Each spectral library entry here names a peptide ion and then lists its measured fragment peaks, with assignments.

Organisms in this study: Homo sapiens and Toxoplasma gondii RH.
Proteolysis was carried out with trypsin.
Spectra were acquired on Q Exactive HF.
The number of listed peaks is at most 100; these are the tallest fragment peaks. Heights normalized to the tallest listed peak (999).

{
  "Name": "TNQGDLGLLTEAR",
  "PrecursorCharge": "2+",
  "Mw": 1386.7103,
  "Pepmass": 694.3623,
  "mz_array": [110.072,120.081,129.103,130.087,136.076,144.081,147.113,171.085,175.119,186.124,197.129,199.181,201.123,210.026,215.139,216.098,217.136,229.119,230.077,235.120,240.134,242.114,246.156,258.145,261.159,263.138,272.145,276.134,284.162,289.161,294.181,299.099,301.114,326.171,331.162,333.191,345.157,346.210,358.169,375.198,401.185,446.260,448.175,458.198,461.238,476.248,482.147,507.253,538.298,553.261,563.275,575.274,577.812,587.352,589.332,601.274,605.283,618.331,621.301,631.382,636.329,649.295,658.302,666.351,670.351,676.325,683.333,686.320,702.419,716.382,720.367,745.424,748.357,759.437,788.370,799.400,801.394,816.453,825.397,832.448,861.425,870.410,872.526,876.439,905.353,921.462,935.469,945.494,987.552,1015.462,1030.582,1044.572,1058.558,1091.520,1119.597,1129.595,1155.591,1159.631,1172.619,1174.588],
  "intensity_array": [31,43,85,19,61,25,47,66,84,30,20,71,35,18,21,40,20,18,28,24,17,58,43,25,25,31,72,18,17,64,38,21,20,25,20,30,30,21,18,18,22,31,17,38,23,112,22,20,36,27,27,36,47,32,209,44,109,75,73,78,75,51,127,43,60,346,53,150,189,72,55,270,100,833,88,170,121,335,87,313,166,149,577,115,80,152,133,324,372,100,213,999,259,325,292,200,283,264,512,203],
  "ann": ["","","","","","","","","y1","","","","","","","b2","","","","","","","y2","","","","","","","","","","int. QGD","","","","","","y3-NH3","y3","b4","","","","","y4","","","","","","","y11-H2O++","","y5","","","","","","","","","","","","","b7","y6","","","","","y7","","b8","","","","","","","y8","","","","","","y9","","","y10","","","","","y11-NH3","","y11",""]
}
Est. probability: 0.99

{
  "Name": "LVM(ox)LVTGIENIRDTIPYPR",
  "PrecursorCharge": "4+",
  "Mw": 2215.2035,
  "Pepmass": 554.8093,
  "mz_array": [110.072,120.081,129.103,130.086,136.076,143.118,147.113,159.091,166.086,175.119,183.114,185.129,185.165,199.181,200.139,213.161,226.119,228.135,229.117,230.078,230.116,233.130,233.165,238.418,247.108,255.146,261.126,261.158,266.648,272.171,288.201,294.180,311.170,327.203,331.206,332.396,343.162,360.196,397.209,411.226,424.219,428.251,435.232,442.230,456.246,460.284,473.279,510.292,519.279,520.919,522.897,532.289,536.948,538.931,610.409,622.835,687.358,1000.506,1911.737],
  "intensity_array": [41,87,54,22,67,26,44,16,17,62,23,19,64,37,59,76,25,113,44,81,21,64,35,22,22,52,57,27,60,107,34,48,44,68,30,45,668,295,90,65,60,210,108,131,130,75,147,205,87,181,141,999,207,149,101,336,340,478,650],
  "ann": ["","","","","Imm-Y","","","","","y1","","","a2","","int. NI-CO","b2","","int. NI","","","","int. M(ox)L-CO","","","","y2-NH3","int. M(ox)L","","y4++","y2","","","","","","","","b3","","","","","y3","","","","b4","","","","","y4","","","","y10++","y11++","y8-NH3",""]
}
Est. probability: 0.99